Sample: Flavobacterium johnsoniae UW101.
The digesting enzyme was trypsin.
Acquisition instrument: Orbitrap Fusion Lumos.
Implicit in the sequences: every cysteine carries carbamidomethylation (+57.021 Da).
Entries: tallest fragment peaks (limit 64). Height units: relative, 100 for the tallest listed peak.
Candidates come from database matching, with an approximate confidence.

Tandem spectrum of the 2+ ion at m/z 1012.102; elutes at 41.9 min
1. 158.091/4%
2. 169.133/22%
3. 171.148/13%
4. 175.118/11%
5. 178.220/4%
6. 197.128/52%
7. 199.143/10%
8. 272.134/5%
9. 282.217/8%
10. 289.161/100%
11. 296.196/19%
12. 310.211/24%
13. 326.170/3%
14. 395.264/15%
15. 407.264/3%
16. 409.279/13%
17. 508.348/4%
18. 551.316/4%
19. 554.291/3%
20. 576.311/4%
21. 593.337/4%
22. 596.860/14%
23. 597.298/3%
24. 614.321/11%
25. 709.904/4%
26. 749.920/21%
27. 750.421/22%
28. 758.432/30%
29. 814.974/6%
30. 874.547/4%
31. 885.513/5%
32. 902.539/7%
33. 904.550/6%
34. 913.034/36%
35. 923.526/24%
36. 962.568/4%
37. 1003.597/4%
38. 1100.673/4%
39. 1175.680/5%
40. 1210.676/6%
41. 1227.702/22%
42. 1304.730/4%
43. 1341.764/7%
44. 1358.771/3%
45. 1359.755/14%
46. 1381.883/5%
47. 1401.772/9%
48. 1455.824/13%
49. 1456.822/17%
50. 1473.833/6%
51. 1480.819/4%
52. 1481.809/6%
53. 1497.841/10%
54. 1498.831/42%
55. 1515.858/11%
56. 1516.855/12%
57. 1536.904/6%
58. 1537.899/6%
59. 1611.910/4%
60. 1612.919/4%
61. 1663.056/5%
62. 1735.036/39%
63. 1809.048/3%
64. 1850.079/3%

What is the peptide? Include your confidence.
VVPVIPPELRPLVPLDGGR - confident, 99%

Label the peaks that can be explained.
158.09 y1-NH3
169.13 int. VP-CO
171.15 a2
175.12 y1
197.13 int. VP
199.14 b2
272.13 y3-NH3
289.16 y3
296.20 b3
310.21 int. PVI
326.17 int. PLD
395.26 b4
407.26 int. PVIP
409.28 int. VPVI
508.35 b5
593.34 int. PPELR
596.86 y11++
597.30 y6-NH3
614.32 y6
709.90 y13++
749.92 y14-NH3++
750.42 y14-NH3++ M+1
758.43 y14++
814.97 y15++
913.03 y17++
923.53 y9
962.57 y18++
1003.60 p-NH3++
1100.67 b10
1175.68 y11-NH3
1304.73 y12-NH3
1401.77 y13-NH3
1497.84 y14-H2O
1498.83 y14-NH3
1515.86 y14
1516.86 y14 M+1
1611.91 y15-NH3
1612.92 y15-NH3 M+1
1735.04 b16

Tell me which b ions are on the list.
b2, b3, b4, b5, b10 and b16.

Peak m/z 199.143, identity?
Peak at m/z 199.143, assigned b2: the first 2 residues (VV), charge 1+.